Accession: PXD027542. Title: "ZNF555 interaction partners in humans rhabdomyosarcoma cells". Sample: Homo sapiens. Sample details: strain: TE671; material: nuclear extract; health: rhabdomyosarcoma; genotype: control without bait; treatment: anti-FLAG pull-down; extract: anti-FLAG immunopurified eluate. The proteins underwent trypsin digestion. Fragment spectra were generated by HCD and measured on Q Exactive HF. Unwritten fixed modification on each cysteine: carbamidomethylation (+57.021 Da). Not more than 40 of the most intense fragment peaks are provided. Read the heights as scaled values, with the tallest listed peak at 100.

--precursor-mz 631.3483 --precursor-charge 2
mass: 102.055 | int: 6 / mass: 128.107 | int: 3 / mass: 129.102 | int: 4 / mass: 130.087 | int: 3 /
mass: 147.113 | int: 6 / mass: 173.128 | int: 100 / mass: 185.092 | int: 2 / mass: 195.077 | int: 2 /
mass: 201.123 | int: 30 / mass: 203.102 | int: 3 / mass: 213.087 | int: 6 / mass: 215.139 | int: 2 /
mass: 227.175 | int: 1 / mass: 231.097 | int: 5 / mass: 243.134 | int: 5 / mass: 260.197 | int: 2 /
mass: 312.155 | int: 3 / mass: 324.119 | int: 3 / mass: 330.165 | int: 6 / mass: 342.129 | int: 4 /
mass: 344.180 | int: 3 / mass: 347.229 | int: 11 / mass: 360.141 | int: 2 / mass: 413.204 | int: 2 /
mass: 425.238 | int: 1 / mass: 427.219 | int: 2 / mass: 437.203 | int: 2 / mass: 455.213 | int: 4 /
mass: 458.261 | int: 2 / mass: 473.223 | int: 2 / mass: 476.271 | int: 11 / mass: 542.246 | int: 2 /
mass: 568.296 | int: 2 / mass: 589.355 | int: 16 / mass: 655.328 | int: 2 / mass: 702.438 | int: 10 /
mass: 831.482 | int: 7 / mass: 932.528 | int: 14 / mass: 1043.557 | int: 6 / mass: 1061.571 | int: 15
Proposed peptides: {"SLETEILESLK": "near certain, 99%"}
Modified residues: none
Monoisotopic mass: 1260.6813 Da
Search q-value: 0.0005
Protein's organism: Homo sapiens
Peak labels: 102.06 -> imm(E); 129.10 -> y1-H2O; 130.09 -> y1-NH3; 147.11 -> y1; 173.13 -> a2; 201.12 -> b2; 203.10 -> internal ET-CO; 213.09 -> internal ET-H2O; 215.14 -> internal LE-CO; 227.18 -> internal IL; 231.10 -> internal ET; 243.13 -> internal LE; 260.20 -> y2; 312.16 -> b3-H2O; 330.17 -> b3; 342.13 -> internal ETE-H2O; 344.18 -> internal LET; 347.23 -> y3; 360.14 -> internal ETE; 413.20 -> b4-H2O; 458.26 -> y4-H2O; 473.22 -> internal LETE; 476.27 -> y4; 542.25 -> b5-H2O; 589.36 -> y5; 655.33 -> b6-H2O; 702.44 -> y6; 831.48 -> y7; 932.53 -> y8; 1043.56 -> y9-H2O; 1061.57 -> y9